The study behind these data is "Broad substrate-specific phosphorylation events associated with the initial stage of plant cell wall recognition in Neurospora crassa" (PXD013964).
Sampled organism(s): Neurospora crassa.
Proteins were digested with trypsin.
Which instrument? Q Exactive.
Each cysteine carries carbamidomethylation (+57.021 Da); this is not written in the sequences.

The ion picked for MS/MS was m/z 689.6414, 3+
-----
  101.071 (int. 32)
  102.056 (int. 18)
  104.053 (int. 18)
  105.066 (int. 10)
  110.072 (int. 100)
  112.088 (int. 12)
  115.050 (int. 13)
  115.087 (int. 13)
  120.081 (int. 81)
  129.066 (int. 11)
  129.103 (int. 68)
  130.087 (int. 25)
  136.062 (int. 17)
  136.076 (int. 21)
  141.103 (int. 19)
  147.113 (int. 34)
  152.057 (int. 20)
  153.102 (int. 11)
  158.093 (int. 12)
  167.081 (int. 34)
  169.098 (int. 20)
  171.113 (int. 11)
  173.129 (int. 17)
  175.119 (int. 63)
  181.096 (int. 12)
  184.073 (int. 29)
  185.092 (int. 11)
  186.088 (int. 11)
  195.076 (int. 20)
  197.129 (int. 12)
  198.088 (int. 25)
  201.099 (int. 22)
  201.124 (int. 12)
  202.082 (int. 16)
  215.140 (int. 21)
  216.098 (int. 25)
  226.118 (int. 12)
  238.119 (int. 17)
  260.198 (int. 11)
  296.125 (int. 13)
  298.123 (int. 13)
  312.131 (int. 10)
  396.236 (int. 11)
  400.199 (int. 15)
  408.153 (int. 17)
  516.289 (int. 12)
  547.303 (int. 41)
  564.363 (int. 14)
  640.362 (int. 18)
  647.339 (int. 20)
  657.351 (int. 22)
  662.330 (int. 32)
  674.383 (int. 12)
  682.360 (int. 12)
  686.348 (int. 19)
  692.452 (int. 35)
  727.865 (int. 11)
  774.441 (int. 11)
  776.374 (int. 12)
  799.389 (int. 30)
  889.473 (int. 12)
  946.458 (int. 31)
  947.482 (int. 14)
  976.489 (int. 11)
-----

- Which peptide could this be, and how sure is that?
  GGSQANT[Phospho]PTNLFHDAGLMR
Probability: 0.98

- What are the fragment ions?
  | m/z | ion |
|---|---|
| 175.119 | y1 +R |
| 547.303 | y5 |
| 662.330 | y6 +D |
| 799.389 | y7 +H |
| 400.199 | y7 2+ |
| 946.458 | y8 +F |
| 686.348 | y12 2+ |
| 115.050 | b2 +GG |
| 202.082 | b3 +S |
| 158.093 | y1-NH3 |
| 727.865 | y13-H3PO4 2+ |
| 184.073 | b3-H2O |
| 312.131 | b4-H2O |
| 101.071 | Imm-Q |
| 104.053 | Imm-M |
| 110.072 | Imm-H |
| 112.088 | Imm-R-NH3 |
| 120.081 | Imm-F |

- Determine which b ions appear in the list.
  b2 and b3.

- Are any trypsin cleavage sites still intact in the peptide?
  Missed sites: 0.

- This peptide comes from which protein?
  SH3 domain-containing protein (NCU03113, Q7SFY1), residues 509 to 527.

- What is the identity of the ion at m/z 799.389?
  The signal at m/z 799.389 corresponds to y7, namely the last 7 residues (HDAGLMR), charge 1+.